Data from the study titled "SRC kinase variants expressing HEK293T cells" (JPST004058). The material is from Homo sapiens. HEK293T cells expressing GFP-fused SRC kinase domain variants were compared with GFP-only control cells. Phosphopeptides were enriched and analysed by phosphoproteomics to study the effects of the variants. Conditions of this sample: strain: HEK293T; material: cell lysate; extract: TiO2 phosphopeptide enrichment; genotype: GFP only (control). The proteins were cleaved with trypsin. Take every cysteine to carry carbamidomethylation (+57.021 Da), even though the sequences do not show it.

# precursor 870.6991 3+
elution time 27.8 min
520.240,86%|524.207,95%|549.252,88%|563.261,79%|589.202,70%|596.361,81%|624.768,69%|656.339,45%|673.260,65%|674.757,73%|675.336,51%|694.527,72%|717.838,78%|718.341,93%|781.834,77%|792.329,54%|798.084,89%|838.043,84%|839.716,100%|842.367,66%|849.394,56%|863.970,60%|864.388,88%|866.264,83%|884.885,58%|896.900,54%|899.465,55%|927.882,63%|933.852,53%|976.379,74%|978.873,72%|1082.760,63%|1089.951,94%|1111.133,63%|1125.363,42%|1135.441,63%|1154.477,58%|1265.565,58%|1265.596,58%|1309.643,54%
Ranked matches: {"VLENGEDHGVAGSPAS(+79.97)PAS(+79.97)IEEER": "45%", "VLENGEDHGVAGS(+79.97)PAS(+79.97)PASIEEER": "10%"}
The peaks do not settle the modification site.
Annotation (top candidate): 675.336 y5, 589.202 y9^2, 673.260 y11^2, 1265.565 b13, 884.885 b18^2, 976.379 y18-17^2, 624.768 b13-17^2, 792.329 b16-17^2, 838.043 p-98^3